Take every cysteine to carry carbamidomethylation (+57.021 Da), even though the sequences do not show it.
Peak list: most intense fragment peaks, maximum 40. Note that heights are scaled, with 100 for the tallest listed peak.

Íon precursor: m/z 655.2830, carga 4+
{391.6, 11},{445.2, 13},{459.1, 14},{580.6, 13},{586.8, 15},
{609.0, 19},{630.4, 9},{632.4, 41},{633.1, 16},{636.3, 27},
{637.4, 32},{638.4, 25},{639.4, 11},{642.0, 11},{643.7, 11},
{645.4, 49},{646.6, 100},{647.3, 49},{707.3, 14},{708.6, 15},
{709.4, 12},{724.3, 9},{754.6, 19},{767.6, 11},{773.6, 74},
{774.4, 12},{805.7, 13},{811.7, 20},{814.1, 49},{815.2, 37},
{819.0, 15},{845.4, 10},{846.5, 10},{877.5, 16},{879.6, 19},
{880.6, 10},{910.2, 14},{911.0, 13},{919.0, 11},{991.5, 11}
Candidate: WNGHNDHMGSCRPVGMHGEHFR
ID confidence: 99%
Modifications: only the fixed ones
Calculated monoisotopic mass: 2617.1022 Da
Error: +0.3 ppm
Explained intensity: 35%
Bonds covered: 8 of 21
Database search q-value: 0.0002
Measured neutral mass: 2617.103 Da
Order not shown by the fragments: W1-N2, G3-N5, G9-M16, G18-E19, H20-R22
Ion assignments: {"y20^3+": 773.6, "y14^2+": 814.1, "y5": 645.4, "y16^3+": 632.4, "b5": 609.0, "y15^2+": 879.6, "y15^3+": 586.8, "y3": 459.1, "b16^2+": 919.0, "y6^2+": 391.6, "b6": 724.3}

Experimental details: This one is from Rattus norvegicus. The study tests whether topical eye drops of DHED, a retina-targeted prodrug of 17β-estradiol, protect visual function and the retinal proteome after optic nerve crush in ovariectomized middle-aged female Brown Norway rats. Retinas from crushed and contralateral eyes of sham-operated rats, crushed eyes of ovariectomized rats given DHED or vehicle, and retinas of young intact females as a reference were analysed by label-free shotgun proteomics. Sample details: strain: Brown Norway; material: retina. Digestion: trypsin. Instrument of acquisition: LTQ Orbitrap Velos. MS2 resolution: low (0.5 m/z tolerance).